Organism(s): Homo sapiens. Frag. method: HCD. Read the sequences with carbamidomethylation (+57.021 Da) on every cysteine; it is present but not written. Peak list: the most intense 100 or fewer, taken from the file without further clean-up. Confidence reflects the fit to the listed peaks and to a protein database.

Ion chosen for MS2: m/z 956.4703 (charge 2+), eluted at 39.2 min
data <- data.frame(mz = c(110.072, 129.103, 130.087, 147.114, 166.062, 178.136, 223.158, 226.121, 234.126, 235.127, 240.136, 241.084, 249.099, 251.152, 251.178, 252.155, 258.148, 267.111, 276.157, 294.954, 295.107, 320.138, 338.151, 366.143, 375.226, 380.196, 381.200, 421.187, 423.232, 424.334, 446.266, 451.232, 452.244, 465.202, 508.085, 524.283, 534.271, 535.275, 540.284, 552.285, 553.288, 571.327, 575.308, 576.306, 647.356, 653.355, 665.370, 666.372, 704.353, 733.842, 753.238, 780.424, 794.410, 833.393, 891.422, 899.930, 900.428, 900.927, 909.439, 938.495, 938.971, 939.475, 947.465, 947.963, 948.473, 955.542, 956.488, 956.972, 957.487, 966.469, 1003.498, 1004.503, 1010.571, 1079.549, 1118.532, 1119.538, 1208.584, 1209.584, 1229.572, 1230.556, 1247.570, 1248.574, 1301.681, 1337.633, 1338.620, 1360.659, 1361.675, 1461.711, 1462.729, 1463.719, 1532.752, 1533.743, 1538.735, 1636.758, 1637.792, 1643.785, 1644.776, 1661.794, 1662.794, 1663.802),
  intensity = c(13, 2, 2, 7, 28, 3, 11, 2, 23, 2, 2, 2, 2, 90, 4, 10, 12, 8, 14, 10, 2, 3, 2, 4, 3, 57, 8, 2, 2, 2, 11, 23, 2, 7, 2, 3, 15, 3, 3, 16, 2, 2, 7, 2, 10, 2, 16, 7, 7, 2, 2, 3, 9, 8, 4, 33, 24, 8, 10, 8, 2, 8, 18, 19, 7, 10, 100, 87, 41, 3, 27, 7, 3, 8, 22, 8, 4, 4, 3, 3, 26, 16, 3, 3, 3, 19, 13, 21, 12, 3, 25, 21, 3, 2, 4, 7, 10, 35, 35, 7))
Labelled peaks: 110.07 -> imm. H; 129.10 -> y(1)-H2O; 130.09 -> y(1)-NH3; 147.11 -> y(1); 223.16 -> a(2); 249.10 -> int(HE-H2O); 251.15 -> b(2); 252.16 -> b(2) M+1; 258.15 -> y(2)-H2O; 267.11 -> int(HE); 276.16 -> y(2); 320.14 -> int(HEA-H2O); 338.15 -> int(HEA); 375.23 -> y(3); 380.20 -> b(3); 381.20 -> b(3) M+1; 446.27 -> y(4); 451.23 -> b(4); 524.28 -> a(5); 534.27 -> b(5)-H2O; 535.28 -> b(5)-H2O M+1; 540.28 -> b(10)++; 552.29 -> b(5); 553.29 -> b(5) M+1; 575.31 -> y(5); 647.36 -> b(6)-H2O; 665.37 -> b(6); 666.37 -> b(6) M+1; 704.35 -> y(6); 733.84 -> b(13)++; 794.41 -> b(7); 833.39 -> y(7); 891.42 -> b(8)-H2O; 899.93 -> y(16)++; 900.43 -> y(16)++ M+1; 900.93 -> y(16)++ M+2; 909.44 -> b(8); 947.47 -> p-H2O++; 947.96 -> p-H2O++ M+1; 948.47 -> p-H2O++ M+2; 966.47 -> b(9); 1003.50 -> y(9); 1004.50 -> y(9) M+1; 1079.55 -> b(10); 1118.53 -> y(10); 1119.54 -> y(10) M+1; 1208.58 -> b(11); 1209.58 -> b(11) M+1; 1229.57 -> y(11)-H2O; 1230.56 -> y(11)-NH3; 1247.57 -> y(11); 1248.57 -> y(11) M+1; 1337.63 -> b(12); 1360.66 -> y(12); 1461.71 -> y(13); 1532.75 -> y(14); 1533.74 -> y(14) M+1; 1643.79 -> y(15)-H2O; 1644.78 -> y(15)-NH3; 1661.79 -> y(15); 1662.79 -> y(15) M+1; 1663.80 -> y(15) M+2
ID: IHEATLEDGLEEEAVEK
Confidence: confident
Other candidates: none
Molecular formula: C81H130N20O33
Error: +7.9 ppm
Bonds covered: 16 of 16
From protein: Zinc phosphodiesterase ELAC protein 2 (ELAC2, Q9BQ52)
Location: 684-700